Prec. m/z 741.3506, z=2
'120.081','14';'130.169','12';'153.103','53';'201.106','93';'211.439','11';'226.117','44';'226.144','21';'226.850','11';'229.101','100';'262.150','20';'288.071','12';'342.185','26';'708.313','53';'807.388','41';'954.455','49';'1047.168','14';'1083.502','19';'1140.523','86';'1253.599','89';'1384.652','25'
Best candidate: PMLGEFVSETESR
Posterior probability: 0.99
Mods: none
Molecular formula: C63H100N16O23S
Calculated mass: 1480.6868 Da
Precursor mass error: -0.1 ppm
Explained intensity: 78%
Bond coverage: 8 of 12
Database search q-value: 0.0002
From protein: Fibrinogen alpha chain (FGA, P02671)
Protein's organism: Homo sapiens
Observed mass: 1480.687 Da
Peptide ends: one end was not made by the enzyme
Fragment assignments:
imm. F: 120.08
a2+: 201.11
b2+: 229.10
y2+: 262.15
b3+: 342.19
y6+: 708.31
y7+: 807.39
y8+: 954.46
y9+: 1083.50
y10+: 1140.52
y11+: 1253.60
y12+: 1384.65

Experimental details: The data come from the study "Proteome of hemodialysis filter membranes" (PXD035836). Organism: Homo sapiens. Conditions of this sample: material: hemodialysis membrane eluate; clinical group: end stage renal disease; treatment: hemodialysis; extract: chaotropic buffer elution; time: day 5; method: Orbitrap Exploris 480 with FAIMS. Protease used: trypsin. Fragmentation | HCD.